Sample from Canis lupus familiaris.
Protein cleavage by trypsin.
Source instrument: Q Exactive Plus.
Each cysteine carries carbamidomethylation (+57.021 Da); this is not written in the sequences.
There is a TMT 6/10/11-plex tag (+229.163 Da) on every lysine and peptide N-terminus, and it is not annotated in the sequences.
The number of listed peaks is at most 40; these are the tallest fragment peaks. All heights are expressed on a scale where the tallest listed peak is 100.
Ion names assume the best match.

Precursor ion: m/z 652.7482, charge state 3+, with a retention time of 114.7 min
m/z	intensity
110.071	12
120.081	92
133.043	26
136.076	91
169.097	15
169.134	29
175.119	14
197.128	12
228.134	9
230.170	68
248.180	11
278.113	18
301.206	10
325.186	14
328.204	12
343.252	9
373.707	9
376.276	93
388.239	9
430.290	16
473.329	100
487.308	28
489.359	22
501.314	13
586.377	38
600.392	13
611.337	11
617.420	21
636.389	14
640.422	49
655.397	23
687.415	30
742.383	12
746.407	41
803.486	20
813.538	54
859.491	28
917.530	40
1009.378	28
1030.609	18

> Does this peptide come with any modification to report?
Nope.

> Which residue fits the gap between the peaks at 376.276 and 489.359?
The two peaks differ by 113.083; this matches leucine or isoleucine (L/I), residue mass 113.084.

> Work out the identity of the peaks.
Y immonium 136.076
whole tag 230.170
int. PVQ 325.186
b1 343.252
y1 376.276
b2 430.290
y2 489.359
y3-NH3 600.392
y3 617.420
b4 640.422
b5 803.486
y5 813.538
b6 917.530
b7 1030.609

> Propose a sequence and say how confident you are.
LSPIYNLIPVQIK
Certainty: secure

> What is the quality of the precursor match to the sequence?
Taking 652.7481 as the calculated m/z, the error equals +0.1 ppm.

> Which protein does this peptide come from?
Complement component C9 (C9, A0A8C0SMY1), residues 477 to 489; the same sequence is also encoded elsewhere (other genes: 8).